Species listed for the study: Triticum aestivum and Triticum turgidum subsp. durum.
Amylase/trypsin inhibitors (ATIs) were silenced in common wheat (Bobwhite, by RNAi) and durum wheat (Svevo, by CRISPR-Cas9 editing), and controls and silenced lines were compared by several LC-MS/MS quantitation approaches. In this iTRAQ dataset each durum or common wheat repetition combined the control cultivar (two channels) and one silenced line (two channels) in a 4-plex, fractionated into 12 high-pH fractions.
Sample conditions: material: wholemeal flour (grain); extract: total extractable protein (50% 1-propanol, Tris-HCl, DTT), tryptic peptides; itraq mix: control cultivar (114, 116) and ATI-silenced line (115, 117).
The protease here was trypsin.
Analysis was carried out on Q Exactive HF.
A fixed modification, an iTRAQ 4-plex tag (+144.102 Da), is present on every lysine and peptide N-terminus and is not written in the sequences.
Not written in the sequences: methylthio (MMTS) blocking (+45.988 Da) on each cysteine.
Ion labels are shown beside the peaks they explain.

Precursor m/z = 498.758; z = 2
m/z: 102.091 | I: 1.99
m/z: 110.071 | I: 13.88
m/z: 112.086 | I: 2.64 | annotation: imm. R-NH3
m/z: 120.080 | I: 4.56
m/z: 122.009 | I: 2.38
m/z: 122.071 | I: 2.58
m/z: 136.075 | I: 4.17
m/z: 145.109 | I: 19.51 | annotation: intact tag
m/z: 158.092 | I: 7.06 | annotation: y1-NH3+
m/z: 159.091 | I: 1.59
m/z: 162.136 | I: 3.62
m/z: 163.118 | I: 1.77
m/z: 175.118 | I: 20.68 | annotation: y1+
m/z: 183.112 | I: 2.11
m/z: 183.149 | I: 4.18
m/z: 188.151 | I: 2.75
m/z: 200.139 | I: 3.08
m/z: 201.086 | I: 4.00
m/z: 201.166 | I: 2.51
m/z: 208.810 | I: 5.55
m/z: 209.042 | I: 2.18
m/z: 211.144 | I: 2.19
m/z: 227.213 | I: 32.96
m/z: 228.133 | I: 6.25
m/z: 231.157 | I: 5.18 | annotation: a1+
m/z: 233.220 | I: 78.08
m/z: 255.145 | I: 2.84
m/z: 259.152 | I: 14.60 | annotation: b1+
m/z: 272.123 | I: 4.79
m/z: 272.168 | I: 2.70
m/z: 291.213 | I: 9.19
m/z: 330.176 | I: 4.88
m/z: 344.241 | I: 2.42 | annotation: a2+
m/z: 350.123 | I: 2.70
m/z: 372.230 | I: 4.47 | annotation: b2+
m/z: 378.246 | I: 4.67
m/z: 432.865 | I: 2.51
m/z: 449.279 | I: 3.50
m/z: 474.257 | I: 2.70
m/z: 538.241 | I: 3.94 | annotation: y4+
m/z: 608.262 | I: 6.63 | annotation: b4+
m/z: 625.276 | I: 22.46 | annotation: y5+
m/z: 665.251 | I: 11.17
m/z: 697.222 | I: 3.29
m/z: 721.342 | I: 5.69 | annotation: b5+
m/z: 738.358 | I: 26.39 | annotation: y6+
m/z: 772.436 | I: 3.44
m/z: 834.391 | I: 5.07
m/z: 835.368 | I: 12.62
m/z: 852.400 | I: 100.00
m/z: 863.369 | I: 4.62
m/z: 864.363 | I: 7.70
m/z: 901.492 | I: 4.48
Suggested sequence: NISCLTR 99%
Mods: only the fixed ones | Elemental formula: C37[13C]3H73N12[15N]O12S2 | Theoretical neutral mass: 995.5014 Da | Bonds covered: 6 of 6 | Precursor neutral mass: 995.501 Da | Order not fixed by the main ion series: none